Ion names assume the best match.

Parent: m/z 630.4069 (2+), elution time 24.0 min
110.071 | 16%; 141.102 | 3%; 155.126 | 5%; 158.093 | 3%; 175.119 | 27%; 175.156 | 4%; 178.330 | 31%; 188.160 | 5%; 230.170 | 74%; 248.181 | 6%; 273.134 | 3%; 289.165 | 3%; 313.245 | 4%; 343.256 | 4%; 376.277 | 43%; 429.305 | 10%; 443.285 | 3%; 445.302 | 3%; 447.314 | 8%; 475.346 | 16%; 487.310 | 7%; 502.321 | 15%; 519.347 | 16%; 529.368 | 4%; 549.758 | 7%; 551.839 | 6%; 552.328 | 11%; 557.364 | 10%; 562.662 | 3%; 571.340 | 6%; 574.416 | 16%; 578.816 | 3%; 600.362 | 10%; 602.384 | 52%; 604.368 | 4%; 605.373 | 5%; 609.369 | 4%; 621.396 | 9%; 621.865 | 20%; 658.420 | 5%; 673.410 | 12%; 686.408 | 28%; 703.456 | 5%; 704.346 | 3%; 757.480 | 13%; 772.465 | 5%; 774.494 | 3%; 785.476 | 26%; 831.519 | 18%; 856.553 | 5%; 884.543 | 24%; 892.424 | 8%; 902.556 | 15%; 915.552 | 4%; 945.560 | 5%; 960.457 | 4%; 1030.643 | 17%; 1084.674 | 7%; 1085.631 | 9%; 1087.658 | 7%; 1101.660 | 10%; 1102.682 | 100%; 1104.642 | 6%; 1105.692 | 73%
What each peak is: 376.277 y1 +K[TMT6plex] | 475.346 y2 +V | 574.416 y3 +V | 703.456 y4 +E | 774.494 y5 +A | 831.519 y6 +G | 902.556 y7 +A | 429.305 b2 +[TMT6plex]-KA | 557.364 b4 +GA | 686.408 b5 +E | 785.476 b6 +V | 884.543 b7 +V | 529.368 a4 | 757.480 a6 | 856.553 a7 | 230.170 whole tag
Peptide call: [TMT6plex]-KAGAEVVK[TMT6plex], probability 0.55; alternatively K[TMT6plex]AGAEVVK[TMT6plex], probability 0.40
The peaks do not settle the modification site.
Protein: Tyrosine--tRNA ligase, cytoplasmic (YARS1, P54577)
Taxon: Homo sapiens
Neutral mass: 1258.799 Da

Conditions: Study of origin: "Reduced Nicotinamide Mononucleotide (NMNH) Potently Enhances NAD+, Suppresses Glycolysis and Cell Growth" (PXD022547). Species: Homo sapiens. Sample conditions: material: cultured cells. Cleavage enzyme: trypsin. Spectra from Orbitrap Fusion Lumos, fragmentation method HCD.